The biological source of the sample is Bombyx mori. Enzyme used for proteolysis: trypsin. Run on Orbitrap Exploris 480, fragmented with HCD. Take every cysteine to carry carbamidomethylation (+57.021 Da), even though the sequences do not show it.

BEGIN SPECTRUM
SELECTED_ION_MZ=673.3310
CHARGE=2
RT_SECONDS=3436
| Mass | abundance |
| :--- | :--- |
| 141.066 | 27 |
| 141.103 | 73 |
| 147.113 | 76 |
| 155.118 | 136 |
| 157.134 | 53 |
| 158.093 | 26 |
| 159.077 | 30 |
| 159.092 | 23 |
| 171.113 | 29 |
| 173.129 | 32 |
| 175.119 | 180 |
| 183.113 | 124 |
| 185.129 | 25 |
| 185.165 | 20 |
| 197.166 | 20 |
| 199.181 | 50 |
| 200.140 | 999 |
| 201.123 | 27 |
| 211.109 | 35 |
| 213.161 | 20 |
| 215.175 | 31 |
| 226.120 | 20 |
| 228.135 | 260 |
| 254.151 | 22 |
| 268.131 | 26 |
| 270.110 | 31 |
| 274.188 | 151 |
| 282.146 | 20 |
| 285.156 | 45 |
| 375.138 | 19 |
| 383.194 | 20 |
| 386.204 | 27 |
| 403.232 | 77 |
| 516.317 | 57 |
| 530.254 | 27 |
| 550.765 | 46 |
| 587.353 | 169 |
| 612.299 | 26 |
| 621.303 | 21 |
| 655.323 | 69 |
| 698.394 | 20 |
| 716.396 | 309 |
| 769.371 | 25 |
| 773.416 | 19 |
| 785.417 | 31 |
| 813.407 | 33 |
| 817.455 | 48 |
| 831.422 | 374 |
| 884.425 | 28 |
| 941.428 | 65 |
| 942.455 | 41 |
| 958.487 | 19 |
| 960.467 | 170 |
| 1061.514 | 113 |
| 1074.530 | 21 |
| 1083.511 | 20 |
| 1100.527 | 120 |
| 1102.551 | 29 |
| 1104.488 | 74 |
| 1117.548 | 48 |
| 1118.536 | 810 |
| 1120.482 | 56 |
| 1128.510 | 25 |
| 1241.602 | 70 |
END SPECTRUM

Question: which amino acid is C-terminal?
Arginine [R].

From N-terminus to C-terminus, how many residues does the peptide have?
Residue count: 12.

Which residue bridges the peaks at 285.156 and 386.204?
The spacing of 101.048 matches threonine (T), whose residue mass is 101.048.

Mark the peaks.
175.119 y1 | 274.188 y2 | 403.232 y3 | 516.317 y4 | 587.353 y5 | 716.396 y6 | 831.422 y7 | 960.467 y8 | 1061.514 y9 | 1118.536 y10 | 228.135 b2 | 285.156 b3 | 386.204 b4 | 158.093 y1-NH3 | 813.407 y7-H2O | 942.455 y8-H2O | 1100.527 y10-H2O | 550.765 y10-H2O 2+ | 211.109 b2-NH3 | 268.131 b3-NH3 | 200.140 a2 | 141.066 internal-GT-H2O | 157.134 internal-AL-CO | 159.077 internal-GT | 171.113 internal-IG | 185.129 internal-AL

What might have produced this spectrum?
NIGTEN[Deamidated]EALEVR (0.99)

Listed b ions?
b2, b3 and b4.

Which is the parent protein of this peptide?
LCP18 (692371, O96052), residues 60 to 71.

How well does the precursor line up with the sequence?
Theoretical m/z = 673.3333, thus error = -3.5 ppm.